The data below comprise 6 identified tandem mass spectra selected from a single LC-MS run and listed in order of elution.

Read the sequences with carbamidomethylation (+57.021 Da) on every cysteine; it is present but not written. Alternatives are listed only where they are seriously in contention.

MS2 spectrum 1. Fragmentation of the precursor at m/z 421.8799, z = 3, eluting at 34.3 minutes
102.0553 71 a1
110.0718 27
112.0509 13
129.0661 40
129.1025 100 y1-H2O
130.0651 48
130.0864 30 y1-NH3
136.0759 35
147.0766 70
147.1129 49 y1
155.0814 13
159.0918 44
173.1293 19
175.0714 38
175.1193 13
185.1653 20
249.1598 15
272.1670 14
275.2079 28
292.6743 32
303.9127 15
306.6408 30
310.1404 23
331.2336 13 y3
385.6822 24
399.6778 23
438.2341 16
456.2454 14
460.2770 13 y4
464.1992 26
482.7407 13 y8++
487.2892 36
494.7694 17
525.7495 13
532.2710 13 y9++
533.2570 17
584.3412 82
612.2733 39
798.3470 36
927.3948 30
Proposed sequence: EAVKDCTEALK (prob. 99%)
Cleavages seen: 5 of 10
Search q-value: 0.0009
Source protein: Mitochondrial import receptor subunit TOM34 (Tomm34, Q9CYG7)

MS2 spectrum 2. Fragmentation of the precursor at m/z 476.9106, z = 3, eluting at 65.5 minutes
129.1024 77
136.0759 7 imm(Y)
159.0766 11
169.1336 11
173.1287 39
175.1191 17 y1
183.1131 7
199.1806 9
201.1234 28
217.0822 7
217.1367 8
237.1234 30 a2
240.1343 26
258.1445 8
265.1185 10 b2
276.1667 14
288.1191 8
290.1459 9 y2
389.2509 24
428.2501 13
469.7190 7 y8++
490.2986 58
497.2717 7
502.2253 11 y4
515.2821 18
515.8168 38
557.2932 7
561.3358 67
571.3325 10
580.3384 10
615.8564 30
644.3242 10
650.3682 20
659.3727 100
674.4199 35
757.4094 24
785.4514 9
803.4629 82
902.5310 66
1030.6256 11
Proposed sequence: TYIIGELHPDDR (prob. 90%)
Cleavages seen: 5 of 11
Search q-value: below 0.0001
Source protein: Cytochrome b5 (Cyb5a, P56395)

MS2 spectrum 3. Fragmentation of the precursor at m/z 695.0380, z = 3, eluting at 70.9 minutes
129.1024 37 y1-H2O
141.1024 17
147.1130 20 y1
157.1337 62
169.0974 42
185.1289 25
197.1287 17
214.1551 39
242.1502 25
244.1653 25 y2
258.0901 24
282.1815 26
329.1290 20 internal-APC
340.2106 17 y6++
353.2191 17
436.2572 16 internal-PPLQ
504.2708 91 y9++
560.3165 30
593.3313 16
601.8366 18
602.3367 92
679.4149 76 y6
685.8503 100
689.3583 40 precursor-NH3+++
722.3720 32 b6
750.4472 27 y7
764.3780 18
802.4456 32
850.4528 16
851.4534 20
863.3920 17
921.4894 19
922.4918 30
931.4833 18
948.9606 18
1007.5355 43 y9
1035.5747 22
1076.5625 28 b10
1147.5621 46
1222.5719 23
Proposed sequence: KTYITDPVSAPCAPPLQPK (prob. 90%)
Cleavages seen: 6 of 18
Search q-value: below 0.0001
Source protein: Lipoma-preferred partner homolog (Lpp, Q8BFW7)

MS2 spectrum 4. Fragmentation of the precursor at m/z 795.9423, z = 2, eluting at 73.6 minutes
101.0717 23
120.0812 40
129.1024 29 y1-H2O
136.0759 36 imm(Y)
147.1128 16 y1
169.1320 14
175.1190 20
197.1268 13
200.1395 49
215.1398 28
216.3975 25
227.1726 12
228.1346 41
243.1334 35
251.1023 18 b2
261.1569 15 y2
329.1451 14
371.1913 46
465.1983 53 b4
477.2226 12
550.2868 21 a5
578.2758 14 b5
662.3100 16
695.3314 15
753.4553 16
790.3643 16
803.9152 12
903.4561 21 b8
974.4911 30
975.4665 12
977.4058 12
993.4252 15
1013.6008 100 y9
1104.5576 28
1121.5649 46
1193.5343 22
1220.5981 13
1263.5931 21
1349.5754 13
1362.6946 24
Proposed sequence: YSVDIPLDKTVVNK (prob. 90%)
Cleavages seen: 6 of 13
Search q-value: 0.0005
Source protein: Large ribosomal subunit protein eL27 (Rpl27, P61358)

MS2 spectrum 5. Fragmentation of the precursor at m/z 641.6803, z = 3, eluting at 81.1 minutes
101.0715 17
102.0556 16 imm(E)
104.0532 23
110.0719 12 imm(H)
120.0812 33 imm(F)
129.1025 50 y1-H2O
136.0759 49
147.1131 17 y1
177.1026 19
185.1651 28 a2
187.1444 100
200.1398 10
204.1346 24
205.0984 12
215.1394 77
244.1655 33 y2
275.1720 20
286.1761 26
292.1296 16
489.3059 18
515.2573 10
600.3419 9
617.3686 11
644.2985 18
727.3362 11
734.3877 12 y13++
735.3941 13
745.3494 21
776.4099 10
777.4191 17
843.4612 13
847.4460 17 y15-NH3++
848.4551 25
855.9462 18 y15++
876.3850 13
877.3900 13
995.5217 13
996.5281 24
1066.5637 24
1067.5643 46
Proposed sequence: VIDKDGIHNLENIAFPK (prob. 90%)
Cleavages seen: 4 of 16
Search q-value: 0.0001
Source protein: Proteasome subunit beta type-2 (Psmb2, Q9R1P3)
Likely interfering peptide: SRAEAETMYQIKYEELQTLAGK [z=4] - 204.1346 y2, 275.1720 y3, 489.3059 y5, 515.2573 b5, 644.2985 b6, 745.3494 b7, 876.3850 b8

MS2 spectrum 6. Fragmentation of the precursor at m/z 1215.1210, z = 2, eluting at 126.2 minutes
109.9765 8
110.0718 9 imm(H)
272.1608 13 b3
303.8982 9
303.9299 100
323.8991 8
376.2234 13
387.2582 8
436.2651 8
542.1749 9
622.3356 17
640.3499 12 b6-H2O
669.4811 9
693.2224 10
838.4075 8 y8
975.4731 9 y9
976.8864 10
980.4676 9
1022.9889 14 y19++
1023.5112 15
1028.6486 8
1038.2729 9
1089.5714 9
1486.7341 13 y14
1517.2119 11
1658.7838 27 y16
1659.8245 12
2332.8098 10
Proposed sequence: GLTLSWIGDGNNILHSIMMSAAK (prob. 90%)
Cleavages seen: 6 of 22
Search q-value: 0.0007
Source protein: Ornithine transcarbamylase, mitochondrial (Otc, P11725)

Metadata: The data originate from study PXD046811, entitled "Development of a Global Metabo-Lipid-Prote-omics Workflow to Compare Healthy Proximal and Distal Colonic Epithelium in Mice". The sample is from Mus musculus. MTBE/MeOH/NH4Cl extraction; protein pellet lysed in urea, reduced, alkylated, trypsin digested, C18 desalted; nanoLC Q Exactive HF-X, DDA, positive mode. Experimental condition: genotype: wild type; health: healthy. Protein digestion was performed with trypsin. How were the spectra acquired? On Q Exactive HF-X, using HCD.